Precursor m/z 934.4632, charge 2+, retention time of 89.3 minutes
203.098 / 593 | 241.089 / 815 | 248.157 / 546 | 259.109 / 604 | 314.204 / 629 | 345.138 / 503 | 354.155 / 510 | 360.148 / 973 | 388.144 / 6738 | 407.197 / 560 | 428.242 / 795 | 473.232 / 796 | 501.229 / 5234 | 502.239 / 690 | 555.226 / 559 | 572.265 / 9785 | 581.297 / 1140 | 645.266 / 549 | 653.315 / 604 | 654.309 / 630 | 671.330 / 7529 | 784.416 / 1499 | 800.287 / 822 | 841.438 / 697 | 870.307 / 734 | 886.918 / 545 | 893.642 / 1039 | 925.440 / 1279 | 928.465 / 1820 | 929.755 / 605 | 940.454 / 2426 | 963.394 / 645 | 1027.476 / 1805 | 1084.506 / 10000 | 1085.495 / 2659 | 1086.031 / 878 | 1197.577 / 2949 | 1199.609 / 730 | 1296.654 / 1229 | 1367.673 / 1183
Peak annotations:
mz,ion
581.297,y5
940.454,y8 +PDF
1027.476,y9 +S
1084.506,y10 +G
1197.577,y11 +I
1296.654,y12 +V
1367.673,y13 +A
388.144,b3 +(+43.01)-SQE
501.229,b4 +I
572.265,b5 +A
671.330,b6 +V
784.416,b7 +I
841.438,b8 +G
928.465,b9 +S
241.089,b2-H2O
653.315,b6-H2O
654.309,b6-NH3
360.148,a3
473.232,a4
925.440,prec-H2O²⁺
Hits:
1. (+43.01)-SQEIAVIGSPDFTTGFR (90%)
Intensity explained: 80%
Cleavages seen: 8 of 16
From protein: A-type ATP synthase subunit F (atpF, I3R1D0)
Location: 2-18
Measured neutral mass: 1866.912 Da
Residues the ladder does not order: S1-E3, P10-F12, T13-R17

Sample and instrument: Material from Haloferax mediterranei ATCC 33500 was analysed. The study characterises the membrane proteome of the haloarchaeon Haloferax mediterranei grown anaerobically with nitrate (denitrifying conditions). Membranes were solubilised with Triton X-100 into micelles, which were enriched for denitrification enzymes by two anion-exchange chromatography steps, and the crude extract and eluates were analysed by LC-MS/MS. Sample conditions: strain: R-4 (ATCC 33500); material: membrane fraction (detergent micelles); genotype: wild type; treatment: anaerobic with 50 mM nitrate (denitrifying); time: 6 days anaerobic incubation; medium: 20% salt water with 0.5% yeast extract; extract: Triton X-100 solubilised membrane proteins; method: reversed-phase peptide LC, positive ESI QTOF, Auto MS/MS. Enzymatic digestion was performed using trypsin. MS2 fragmentation method: CID.